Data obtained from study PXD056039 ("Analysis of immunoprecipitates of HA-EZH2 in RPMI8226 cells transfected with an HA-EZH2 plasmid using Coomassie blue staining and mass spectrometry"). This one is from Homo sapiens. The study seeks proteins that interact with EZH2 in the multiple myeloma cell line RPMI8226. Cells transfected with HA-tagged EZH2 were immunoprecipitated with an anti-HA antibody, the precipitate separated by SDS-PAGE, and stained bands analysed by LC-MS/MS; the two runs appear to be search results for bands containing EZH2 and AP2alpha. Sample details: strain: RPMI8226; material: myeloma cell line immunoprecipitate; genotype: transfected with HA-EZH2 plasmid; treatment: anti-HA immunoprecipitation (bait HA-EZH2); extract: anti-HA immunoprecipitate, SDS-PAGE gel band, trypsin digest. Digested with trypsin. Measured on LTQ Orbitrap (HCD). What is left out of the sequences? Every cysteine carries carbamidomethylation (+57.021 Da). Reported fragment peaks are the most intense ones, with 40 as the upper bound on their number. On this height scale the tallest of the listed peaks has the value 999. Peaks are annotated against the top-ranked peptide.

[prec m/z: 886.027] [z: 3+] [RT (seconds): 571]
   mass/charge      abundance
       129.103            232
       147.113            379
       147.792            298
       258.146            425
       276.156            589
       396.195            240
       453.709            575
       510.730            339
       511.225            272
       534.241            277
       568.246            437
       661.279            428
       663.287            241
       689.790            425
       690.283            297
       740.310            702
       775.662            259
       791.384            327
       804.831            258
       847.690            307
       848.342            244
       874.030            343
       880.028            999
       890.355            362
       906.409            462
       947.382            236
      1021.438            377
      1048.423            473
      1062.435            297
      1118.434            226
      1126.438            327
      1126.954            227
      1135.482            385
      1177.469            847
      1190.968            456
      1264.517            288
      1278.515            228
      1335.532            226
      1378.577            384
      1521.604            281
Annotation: {"y1": 147.113, "y2": 276.156, "y4": 534.241, "y5": 663.287, "y6": 791.384, "y6^2+": 396.195, "y7": 906.409, "y7^2+": 453.709, "y8": 1021.438, "y8^2+": 511.225, "y9": 1135.482, "y9^2+": 568.246, "y10": 1264.517, "y11^2+": 661.279, "y12": 1378.577, "y12^2+": 689.790, "y13^2+": 740.310, "y14^2+": 804.831, "y21^3+": 775.662, "y23^3+": 847.690, "b6": 690.283, "b8": 890.355, "b9": 947.382, "b10": 1048.423, "b11": 1177.469, "b12": 1278.515, "b13": 1335.532, "b15": 1521.604, "b21^2+": 1126.438, "b22^2+": 1190.968, "y1-18": 129.103, "y2-18": 258.146, "p-18^3+": 880.028}
Best match: DTDSDREAGTETGGENN[Deamidated]DKEEEEK (prob. 90%) or DTDSDREAGTETGGEN[Deamidated]NDKEEEEK (prob. 10%)
Theoretical neutral mass: 2655.0540 Da | Cleavages seen: 19 of 23 | From protein: Histone-lysine N-methyltransferase EZH2 (EZH2, Q15910) | Precursor neutral mass: 2655.059 Da | Order not fixed by the main ion series: T2-D3, S4-R6, E7-A8